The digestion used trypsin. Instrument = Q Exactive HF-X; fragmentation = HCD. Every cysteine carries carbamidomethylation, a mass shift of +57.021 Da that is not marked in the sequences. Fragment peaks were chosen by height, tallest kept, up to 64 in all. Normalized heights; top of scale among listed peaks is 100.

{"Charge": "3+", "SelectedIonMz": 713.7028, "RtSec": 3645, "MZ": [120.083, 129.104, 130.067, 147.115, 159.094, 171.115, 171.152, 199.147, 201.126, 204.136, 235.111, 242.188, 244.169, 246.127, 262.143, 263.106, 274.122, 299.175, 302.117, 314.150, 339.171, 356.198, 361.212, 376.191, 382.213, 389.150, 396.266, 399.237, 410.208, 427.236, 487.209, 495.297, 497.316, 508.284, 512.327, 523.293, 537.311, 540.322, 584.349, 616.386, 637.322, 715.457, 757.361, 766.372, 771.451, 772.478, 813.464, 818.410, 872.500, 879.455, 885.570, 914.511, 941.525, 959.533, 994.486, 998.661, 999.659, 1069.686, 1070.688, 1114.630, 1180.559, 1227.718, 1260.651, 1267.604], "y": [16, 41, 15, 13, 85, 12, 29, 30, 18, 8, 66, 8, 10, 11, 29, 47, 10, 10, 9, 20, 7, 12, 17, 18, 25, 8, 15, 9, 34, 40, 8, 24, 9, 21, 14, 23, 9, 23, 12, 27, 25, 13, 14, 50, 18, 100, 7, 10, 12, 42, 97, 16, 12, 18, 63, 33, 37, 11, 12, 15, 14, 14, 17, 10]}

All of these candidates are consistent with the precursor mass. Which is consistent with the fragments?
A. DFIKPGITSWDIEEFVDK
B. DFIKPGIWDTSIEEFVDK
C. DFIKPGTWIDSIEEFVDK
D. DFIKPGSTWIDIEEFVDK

Choose A, DFIKPGITSWDIEEFVDK. Matches among the b and y ions: 17 for A, 12 for B, 11 for C and 12 for D.

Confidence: 0.99
Ions assigned: {"159.094": "immonium W", "235.111": "a2", "994.486": "y8", "766.372": "y6", "263.106": "b2", "879.455": "y7", "129.104": "y1-H2O", "262.143": "y2", "637.322": "y5", "508.284": "y4", "959.533": "b9", "771.451": "b7", "376.191": "b3", "361.212": "y3", "1260.651": "b11", "120.083": "immonium F", "396.266": "internal-IKPG", "1180.559": "y9", "147.115": "y1", "941.525": "b9-H2O", "872.500": "b8", "246.127": "internal-SW-CO", "274.122": "internal-SW", "1267.604": "y10", "818.410": "y14 2+", "302.117": "internal-WD", "242.188": "internal-IK", "389.150": "internal-SWD", "487.209": "internal-DIEE"}
Probable second peptide in the scan: LGANAILGVSIAVAR, 2+, precursor 712.94. Ions: b2 171.115, b4 356.198, b5 427.236, b6 540.322, y6 616.386, y7 715.457, y8 772.478, y11 1069.686